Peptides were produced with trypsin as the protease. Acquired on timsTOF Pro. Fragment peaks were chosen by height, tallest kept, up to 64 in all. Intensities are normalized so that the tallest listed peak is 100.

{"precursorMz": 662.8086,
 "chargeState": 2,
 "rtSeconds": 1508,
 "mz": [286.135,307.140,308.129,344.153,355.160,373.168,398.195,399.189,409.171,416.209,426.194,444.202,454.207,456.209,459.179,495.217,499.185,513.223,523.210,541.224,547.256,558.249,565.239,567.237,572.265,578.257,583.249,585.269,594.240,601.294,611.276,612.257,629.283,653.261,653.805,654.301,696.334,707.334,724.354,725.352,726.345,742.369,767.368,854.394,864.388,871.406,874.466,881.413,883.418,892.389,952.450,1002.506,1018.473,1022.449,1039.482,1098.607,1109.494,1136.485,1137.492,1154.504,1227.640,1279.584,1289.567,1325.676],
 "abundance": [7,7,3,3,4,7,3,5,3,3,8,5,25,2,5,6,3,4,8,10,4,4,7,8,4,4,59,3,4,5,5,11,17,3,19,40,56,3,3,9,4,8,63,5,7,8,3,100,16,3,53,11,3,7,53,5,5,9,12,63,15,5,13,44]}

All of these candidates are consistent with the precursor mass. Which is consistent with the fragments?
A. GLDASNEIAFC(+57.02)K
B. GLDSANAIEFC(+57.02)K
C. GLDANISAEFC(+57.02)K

The answer is B.

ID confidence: high
Explained peaks:
m/z 307.140: y2 +C(+57.02)K
m/z 454.207: y3 +F
m/z 583.249: y4 +E
m/z 696.334: y5 +I
m/z 767.368: y6 +A
m/z 881.413: y7 +N
m/z 952.450: y8 +A
m/z 1039.482: y9 +S
m/z 1154.504: y10 +D
m/z 286.135: b3 +GLD
m/z 373.168: b4 +S
m/z 444.202: b5 +A
m/z 558.249: b6 +N
m/z 629.283: b7 +A
m/z 742.369: b8 +I
m/z 871.406: b9 +E
m/z 1018.473: b10 +F
m/z 565.239: y4-H2O
m/z 864.388: y7-NH3
m/z 1022.449: y9-NH3
m/z 1136.485: y10-H2O
m/z 355.160: b4-H2O
m/z 426.194: b5-H2O
m/z 541.224: b6-NH3
m/z 611.276: b7-H2O
m/z 612.257: b7-NH3
m/z 724.354: b8-H2O
m/z 416.209: a5
m/z 653.805: precursor-H2O²⁺
m/z 654.301: precursor-NH3²⁺
m/z 344.153: SANA internal
m/z 1137.492: y10-H2O M+1